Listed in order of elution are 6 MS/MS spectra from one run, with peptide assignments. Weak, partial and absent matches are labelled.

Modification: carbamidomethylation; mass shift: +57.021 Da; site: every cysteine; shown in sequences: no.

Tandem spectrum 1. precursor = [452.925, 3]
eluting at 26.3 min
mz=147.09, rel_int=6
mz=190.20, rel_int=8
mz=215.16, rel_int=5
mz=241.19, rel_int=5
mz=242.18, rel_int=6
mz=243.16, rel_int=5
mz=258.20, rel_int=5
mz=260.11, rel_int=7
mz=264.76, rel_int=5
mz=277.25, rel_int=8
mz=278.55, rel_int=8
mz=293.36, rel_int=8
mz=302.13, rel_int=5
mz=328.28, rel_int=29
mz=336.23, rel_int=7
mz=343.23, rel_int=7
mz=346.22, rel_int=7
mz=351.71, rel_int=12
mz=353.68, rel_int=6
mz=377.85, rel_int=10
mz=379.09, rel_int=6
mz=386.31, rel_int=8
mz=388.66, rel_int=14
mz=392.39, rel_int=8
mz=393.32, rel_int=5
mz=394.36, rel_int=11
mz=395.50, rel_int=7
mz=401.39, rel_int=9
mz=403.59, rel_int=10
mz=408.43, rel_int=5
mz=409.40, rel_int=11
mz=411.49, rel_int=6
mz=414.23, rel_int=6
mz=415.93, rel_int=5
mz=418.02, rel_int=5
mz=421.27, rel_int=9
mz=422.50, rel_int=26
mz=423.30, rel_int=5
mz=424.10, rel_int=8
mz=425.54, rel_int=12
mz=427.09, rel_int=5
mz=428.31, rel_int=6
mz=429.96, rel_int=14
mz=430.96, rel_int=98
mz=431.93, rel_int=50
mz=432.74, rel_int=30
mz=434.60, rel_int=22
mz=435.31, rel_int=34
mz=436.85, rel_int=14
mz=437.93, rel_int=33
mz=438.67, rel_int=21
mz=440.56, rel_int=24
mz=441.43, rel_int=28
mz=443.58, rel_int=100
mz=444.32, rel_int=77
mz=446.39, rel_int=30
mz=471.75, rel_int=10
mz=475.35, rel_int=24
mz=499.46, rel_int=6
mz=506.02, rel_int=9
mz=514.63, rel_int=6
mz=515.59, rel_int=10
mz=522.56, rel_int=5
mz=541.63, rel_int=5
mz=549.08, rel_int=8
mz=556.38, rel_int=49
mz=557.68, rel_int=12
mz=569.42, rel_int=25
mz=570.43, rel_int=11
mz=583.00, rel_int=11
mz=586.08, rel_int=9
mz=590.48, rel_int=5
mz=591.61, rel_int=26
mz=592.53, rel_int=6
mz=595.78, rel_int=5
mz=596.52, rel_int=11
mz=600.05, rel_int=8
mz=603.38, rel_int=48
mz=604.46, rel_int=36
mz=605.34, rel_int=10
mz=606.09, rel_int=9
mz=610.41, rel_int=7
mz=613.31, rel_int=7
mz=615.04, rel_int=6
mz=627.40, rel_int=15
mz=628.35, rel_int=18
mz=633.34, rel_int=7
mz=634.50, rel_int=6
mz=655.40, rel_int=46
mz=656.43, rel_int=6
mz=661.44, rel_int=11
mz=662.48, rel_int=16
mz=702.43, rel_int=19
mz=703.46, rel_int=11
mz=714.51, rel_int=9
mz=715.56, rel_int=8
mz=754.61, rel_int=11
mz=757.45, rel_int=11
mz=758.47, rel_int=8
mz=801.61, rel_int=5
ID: none found
Observed mass: 1355.753 Da

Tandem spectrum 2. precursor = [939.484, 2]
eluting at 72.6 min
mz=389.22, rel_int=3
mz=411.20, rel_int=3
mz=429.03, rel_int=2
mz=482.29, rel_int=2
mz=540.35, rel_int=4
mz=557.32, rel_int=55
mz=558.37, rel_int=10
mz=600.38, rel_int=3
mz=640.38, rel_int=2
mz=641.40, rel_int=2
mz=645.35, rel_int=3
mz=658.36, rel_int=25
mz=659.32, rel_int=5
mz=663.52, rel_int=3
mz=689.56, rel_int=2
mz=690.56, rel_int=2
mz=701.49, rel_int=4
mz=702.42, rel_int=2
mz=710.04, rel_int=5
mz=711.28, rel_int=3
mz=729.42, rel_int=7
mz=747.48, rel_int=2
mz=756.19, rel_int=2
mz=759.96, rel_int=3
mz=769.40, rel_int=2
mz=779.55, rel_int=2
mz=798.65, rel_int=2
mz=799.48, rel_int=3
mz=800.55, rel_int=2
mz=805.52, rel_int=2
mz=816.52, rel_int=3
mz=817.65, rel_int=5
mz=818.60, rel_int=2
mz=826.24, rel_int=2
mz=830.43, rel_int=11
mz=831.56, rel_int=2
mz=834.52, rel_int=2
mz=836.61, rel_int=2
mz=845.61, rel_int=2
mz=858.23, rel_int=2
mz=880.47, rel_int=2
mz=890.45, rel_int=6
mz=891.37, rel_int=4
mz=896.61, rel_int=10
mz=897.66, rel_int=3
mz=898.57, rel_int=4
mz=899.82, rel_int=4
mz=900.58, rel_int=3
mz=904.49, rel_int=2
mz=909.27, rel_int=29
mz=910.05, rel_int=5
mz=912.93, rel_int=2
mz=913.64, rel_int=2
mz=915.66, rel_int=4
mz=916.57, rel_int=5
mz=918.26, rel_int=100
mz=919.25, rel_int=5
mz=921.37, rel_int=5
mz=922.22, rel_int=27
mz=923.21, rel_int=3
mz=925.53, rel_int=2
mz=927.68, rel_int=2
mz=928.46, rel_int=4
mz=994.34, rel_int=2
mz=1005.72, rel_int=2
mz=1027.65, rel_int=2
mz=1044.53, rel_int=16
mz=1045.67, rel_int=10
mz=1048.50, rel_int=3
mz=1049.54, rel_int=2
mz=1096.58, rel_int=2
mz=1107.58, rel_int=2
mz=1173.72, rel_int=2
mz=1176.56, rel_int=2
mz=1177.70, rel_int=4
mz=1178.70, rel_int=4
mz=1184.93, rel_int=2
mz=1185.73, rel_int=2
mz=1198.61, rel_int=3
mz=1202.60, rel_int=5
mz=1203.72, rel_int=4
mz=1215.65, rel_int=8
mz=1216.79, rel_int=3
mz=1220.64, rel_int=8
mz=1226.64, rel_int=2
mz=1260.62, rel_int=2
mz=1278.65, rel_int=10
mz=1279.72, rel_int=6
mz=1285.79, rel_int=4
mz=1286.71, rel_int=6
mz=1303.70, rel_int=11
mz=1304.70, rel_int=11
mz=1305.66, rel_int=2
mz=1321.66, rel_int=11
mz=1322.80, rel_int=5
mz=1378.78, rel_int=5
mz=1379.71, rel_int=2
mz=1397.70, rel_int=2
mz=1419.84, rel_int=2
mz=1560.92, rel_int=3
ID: LLDGTYK[Carbamyl]VDTATPANQK
Confidence: fairly high
Formula: C81H132N22O29
Cleavages seen: 8 of 16
From protein: Flagellin (hag, P02968)
Species: Bacillus subtilis
Observed mass: 1876.953 Da
Residues the ladder does not order: L1-T5, V8-D9, P13-A14, N15-K17
Interpreted peaks:
m/z 389.22: y3
m/z 557.32: y5
m/z 658.36: y6
m/z 729.42: y7
m/z 830.43: y8
m/z 1044.53: y10
m/z 1215.65: y11
m/z 1378.78: y12
m/z 1048.50: b9
m/z 1220.64: b11
m/z 1321.66: b12
m/z 540.35: y5-NH3
m/z 641.40: y6-NH3
m/z 928.46: y9-NH3
m/z 1198.61: y11-NH3
m/z 482.29: b5-H2O
m/z 645.35: b6-H2O
m/z 816.52: b7-H2O
m/z 916.57: b8-NH3
m/z 1202.60: b11-H2O
m/z 1303.70: b12-H2O
m/z 1304.70: b12-NH3
m/z 558.37: y5 M+1
m/z 659.32: y6 M+1
m/z 831.56: y8 M+1
m/z 1045.67: y10 M+1
m/z 1049.54: b9 M+1
m/z 1216.79: y11 M+1
m/z 1305.66: b12-NH3 M+1
m/z 1322.80: b12 M+1
m/z 1379.71: y12 M+1

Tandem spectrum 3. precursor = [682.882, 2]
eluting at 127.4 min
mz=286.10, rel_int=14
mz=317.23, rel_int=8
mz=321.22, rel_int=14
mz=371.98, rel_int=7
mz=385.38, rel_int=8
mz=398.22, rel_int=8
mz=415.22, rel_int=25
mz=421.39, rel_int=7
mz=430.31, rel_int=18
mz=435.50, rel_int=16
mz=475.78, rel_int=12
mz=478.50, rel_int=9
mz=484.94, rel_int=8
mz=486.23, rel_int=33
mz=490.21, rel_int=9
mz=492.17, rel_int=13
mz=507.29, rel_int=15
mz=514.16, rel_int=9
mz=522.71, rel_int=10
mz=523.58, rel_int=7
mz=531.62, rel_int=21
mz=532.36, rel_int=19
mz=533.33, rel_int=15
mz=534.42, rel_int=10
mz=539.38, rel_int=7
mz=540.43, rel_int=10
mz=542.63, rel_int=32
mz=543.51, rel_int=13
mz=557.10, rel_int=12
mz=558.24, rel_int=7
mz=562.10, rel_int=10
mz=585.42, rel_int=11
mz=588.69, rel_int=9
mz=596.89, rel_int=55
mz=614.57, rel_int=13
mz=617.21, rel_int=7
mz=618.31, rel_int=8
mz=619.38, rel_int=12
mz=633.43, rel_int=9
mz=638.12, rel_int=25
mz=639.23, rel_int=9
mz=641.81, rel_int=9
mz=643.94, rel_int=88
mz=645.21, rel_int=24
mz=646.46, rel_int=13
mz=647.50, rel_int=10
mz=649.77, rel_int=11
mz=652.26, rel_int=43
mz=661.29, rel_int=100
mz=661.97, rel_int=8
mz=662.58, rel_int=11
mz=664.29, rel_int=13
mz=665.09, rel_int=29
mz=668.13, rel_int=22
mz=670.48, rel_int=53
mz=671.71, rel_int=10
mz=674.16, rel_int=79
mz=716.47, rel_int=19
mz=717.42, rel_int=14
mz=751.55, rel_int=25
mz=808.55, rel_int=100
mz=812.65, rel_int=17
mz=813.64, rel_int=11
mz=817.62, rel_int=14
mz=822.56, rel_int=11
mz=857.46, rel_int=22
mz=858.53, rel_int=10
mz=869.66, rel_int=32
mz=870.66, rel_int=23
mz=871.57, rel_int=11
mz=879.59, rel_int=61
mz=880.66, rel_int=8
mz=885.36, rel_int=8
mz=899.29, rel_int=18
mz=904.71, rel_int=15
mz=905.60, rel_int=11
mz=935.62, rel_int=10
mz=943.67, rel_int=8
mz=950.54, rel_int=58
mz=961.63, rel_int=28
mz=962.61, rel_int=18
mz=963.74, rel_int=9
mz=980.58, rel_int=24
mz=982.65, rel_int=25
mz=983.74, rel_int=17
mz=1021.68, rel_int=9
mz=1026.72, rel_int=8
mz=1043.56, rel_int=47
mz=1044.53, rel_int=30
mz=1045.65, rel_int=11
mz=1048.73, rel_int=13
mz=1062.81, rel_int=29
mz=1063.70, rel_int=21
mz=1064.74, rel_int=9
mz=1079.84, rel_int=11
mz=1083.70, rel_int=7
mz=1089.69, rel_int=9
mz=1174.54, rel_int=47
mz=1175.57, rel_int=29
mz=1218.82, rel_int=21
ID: [Carbamyl]-ELEAAGAHILGIK
Confidence: medium
Observed mass: 1363.749 Da
Interpreted peaks:
m/z 317.23: y3
m/z 430.31: y4
m/z 751.55: y7
m/z 808.55: y8
m/z 879.59: y9
m/z 950.54: y10
m/z 475.78: y10++
m/z 540.43: y11++
m/z 596.89: y12++
m/z 286.10: b2
m/z 415.22: b3
m/z 486.23: b4
m/z 398.22: b3-NH3
m/z 539.38: b5-H2O
m/z 674.16: prec-H2O++
m/z 880.66: y9 M+1

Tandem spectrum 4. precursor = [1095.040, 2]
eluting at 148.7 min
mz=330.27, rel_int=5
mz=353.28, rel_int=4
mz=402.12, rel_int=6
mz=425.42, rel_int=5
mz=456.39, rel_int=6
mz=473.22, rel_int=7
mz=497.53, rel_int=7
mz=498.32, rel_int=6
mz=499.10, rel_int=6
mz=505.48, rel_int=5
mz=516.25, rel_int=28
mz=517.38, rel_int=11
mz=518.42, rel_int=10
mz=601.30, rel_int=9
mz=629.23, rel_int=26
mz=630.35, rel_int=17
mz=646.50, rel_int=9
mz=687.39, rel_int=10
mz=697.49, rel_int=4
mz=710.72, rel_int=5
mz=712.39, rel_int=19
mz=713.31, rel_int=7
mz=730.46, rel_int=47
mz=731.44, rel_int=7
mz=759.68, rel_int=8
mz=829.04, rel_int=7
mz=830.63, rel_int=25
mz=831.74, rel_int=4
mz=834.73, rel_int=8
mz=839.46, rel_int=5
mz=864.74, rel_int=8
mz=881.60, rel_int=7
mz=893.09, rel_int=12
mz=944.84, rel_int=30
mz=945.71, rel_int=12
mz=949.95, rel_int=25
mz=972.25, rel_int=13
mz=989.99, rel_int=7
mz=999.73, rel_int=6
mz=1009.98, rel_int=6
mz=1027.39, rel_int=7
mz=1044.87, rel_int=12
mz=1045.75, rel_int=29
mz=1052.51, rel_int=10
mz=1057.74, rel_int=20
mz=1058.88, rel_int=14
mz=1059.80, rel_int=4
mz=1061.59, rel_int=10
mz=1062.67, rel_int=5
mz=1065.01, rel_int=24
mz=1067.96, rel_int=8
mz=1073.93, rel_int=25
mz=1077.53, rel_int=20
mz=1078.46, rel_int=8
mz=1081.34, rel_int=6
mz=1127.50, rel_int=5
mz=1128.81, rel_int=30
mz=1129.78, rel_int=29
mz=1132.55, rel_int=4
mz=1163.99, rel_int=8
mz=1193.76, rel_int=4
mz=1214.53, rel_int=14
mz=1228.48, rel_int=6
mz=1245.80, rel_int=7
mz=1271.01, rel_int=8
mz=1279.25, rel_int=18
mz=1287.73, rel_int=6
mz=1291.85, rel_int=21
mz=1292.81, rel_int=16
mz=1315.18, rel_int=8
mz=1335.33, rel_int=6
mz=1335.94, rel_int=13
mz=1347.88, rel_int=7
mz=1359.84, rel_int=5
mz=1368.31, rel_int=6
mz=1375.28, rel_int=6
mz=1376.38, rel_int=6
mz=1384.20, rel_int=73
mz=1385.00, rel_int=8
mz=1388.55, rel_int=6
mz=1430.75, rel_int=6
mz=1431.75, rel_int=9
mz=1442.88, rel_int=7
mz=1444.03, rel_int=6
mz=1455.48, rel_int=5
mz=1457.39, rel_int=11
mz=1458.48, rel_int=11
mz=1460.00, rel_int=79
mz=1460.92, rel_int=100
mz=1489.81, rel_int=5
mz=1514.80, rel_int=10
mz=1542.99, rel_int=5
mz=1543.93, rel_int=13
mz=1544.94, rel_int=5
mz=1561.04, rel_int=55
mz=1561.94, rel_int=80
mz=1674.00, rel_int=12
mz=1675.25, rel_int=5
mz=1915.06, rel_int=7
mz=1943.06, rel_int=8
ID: [Carbamyl]-GANDDITPAYALNALEQIEK
Confidence: fairly high
Formula: C94H149N25O35
Cleavages seen: 10 of 19
From protein: Ribokinase (rbsK, P36945)
Species: Bacillus subtilis
Observed mass: 2188.065 Da
Residues the ladder does not order: G1-D5, P8-A9, E16-K20
Interpreted peaks:
m/z 646.50: y5
m/z 759.68: y6
m/z 830.63: y7
m/z 944.84: y8
m/z 1057.74: y9
m/z 1128.81: y10
m/z 1291.85: y11
m/z 1460.00: y13
m/z 1561.04: y14
m/z 1674.00: y15
m/z 516.25: b5
m/z 730.46: b7
m/z 1061.59: b10
m/z 1132.55: b11
m/z 1245.80: b12
m/z 1359.84: b13
m/z 1430.75: b14
m/z 1543.93: b15
m/z 1442.88: y13-NH3
m/z 1542.99: y14-H2O
m/z 712.39: b7-H2O
m/z 881.60: b9-NH3
m/z 713.31: b7-H2O M+1
m/z 731.44: b7 M+1
m/z 831.74: y7 M+1
m/z 945.71: y8 M+1
m/z 1058.88: y9 M+1
m/z 1062.67: b10 M+1
m/z 1292.81: y11 M+1
m/z 1444.03: y13-NH3 M+1
m/z 1544.94: b15 M+1

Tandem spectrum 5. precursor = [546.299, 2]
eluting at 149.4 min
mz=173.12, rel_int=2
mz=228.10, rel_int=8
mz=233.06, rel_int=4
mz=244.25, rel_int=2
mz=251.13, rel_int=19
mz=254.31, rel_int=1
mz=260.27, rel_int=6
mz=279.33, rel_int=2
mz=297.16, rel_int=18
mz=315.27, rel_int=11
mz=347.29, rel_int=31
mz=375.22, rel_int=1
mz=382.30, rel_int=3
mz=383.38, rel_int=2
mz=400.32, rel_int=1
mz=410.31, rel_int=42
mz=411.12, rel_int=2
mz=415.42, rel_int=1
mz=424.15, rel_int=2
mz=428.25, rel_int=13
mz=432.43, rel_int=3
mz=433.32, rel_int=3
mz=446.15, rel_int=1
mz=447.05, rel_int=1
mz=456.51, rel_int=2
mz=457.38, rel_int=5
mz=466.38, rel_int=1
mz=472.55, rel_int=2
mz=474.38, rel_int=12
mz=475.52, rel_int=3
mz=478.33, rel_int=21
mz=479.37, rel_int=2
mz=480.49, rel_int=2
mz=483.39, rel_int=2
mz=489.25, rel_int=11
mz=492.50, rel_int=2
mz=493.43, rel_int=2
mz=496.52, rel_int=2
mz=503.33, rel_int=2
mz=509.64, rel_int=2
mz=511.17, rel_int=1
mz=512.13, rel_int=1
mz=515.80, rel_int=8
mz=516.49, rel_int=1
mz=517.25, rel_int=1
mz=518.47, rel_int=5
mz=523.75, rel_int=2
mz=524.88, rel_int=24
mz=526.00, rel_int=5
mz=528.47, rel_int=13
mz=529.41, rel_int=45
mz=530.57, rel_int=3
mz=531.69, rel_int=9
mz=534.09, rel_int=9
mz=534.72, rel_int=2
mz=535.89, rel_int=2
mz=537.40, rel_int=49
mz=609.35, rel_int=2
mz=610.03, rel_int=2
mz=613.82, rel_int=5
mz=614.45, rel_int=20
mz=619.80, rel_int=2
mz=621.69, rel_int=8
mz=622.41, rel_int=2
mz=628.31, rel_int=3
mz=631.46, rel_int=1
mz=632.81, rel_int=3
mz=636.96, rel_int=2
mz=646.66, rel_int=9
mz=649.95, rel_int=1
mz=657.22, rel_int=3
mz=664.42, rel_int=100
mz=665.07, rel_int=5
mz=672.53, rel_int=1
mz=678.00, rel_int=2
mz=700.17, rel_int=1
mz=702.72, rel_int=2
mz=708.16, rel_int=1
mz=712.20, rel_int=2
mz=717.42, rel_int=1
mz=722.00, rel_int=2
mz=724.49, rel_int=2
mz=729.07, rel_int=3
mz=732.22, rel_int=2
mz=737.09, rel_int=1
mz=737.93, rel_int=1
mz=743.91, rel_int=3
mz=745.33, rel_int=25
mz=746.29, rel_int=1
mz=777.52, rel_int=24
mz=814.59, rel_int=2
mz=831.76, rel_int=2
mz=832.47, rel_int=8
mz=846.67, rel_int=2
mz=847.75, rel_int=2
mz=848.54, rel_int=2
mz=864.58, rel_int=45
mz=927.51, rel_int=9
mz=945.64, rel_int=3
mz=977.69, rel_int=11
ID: [Carbamyl]-ALSIWMSLK
Confidence: fairly high
Formula: C50H82N12O13S
Cleavages seen: 8 of 8
From protein: Cryptic catabolic NAD-specific glutamate dehydrogenase GudB (gudB, P50735)
Species: Bacillus subtilis
Observed mass: 1090.583 Da
Residues the ladder does not order: none
Interpreted peaks:
m/z 260.27: y2
m/z 347.29: y3
m/z 478.33: y4
m/z 664.42: y5
m/z 777.52: y6
m/z 864.58: y7
m/z 977.69: y8
m/z 489.25: y8++
m/z 228.10: b2
m/z 315.27: b3
m/z 428.25: b4
m/z 614.45: b5
m/z 745.33: b6
m/z 832.47: b7
m/z 945.64: b8
m/z 297.16: b3-H2O
m/z 410.31: b4-H2O
m/z 814.59: b7-H2O
m/z 927.51: b8-H2O
m/z 537.40: prec-H2O++
m/z 411.12: b4-H2O M+1
m/z 479.37: y4 M+1
m/z 746.29: b6 M+1

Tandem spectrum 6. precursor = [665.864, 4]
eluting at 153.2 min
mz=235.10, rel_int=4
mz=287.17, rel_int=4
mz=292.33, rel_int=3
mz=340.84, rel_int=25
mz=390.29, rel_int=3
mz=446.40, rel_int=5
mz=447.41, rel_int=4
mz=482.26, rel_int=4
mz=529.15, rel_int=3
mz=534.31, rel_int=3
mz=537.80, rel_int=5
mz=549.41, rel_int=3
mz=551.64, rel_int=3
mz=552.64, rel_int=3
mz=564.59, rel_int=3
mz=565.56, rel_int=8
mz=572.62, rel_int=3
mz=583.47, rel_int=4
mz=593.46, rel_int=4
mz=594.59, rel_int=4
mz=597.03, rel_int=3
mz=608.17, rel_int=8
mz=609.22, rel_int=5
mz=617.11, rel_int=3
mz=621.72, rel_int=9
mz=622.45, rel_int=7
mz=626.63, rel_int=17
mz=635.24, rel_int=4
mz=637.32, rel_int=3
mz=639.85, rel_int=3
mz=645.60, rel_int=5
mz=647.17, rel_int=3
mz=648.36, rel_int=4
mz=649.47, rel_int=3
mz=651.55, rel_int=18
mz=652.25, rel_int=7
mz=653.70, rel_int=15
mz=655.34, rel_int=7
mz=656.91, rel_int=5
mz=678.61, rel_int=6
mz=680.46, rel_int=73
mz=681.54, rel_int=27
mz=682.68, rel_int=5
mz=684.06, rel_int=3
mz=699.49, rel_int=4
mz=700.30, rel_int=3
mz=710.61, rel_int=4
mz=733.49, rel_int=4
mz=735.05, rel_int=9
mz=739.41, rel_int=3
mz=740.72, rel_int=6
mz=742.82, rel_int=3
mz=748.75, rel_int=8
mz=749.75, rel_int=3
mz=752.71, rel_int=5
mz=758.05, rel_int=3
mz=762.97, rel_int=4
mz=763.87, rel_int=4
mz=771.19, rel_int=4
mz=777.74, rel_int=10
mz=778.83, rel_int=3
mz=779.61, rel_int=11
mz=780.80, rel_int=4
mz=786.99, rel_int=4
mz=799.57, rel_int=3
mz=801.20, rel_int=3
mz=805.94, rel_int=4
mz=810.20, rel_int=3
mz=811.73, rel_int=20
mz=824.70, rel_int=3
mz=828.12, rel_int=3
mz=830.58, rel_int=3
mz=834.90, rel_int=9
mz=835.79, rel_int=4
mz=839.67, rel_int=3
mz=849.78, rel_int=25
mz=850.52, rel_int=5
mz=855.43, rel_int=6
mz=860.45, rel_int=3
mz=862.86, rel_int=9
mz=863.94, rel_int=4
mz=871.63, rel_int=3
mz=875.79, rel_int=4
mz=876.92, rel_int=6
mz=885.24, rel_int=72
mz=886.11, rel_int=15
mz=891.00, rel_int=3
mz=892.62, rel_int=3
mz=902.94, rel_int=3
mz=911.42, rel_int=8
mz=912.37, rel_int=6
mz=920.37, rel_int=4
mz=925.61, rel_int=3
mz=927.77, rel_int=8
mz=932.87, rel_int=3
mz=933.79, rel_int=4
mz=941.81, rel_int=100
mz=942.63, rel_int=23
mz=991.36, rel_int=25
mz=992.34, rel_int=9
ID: [Carbamyl]-DAGMFGTLRHLIIGGDALVPHIVSK
Confidence: medium
Observed mass: 2659.427 Da
Interpreted peaks:
m/z 446.40: y4
m/z 583.47: y5
m/z 680.46: y6
m/z 340.84: y6++
m/z 779.61: y7
m/z 892.62: y8
m/z 653.70: y13++
m/z 748.75: y21+++
m/z 287.17: b3
m/z 735.05: b13++
m/z 849.78: b16++
m/z 885.24: b17++
m/z 941.81: b18++
m/z 991.36: b19++
m/z 565.56: b10++ or y5-H2O
m/z 834.90: y16++ or y24+++
m/z 681.54: y6 M+1
m/z 780.80: y7 M+1

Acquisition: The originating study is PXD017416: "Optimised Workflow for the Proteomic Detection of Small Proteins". This one is from Bacillus subtilis subsp. subtilis str. 168. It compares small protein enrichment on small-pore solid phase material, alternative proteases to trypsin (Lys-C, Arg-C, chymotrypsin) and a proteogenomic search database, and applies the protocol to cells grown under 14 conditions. Recorded for this sample: strain: 168 trp+; material: cells; extract: Lys-C digest; method: LTQ Orbitrap Elite, CID. Cleaved with trypsin. Fragmented by CID. MS2 resolution: low (0.5 m/z tolerance).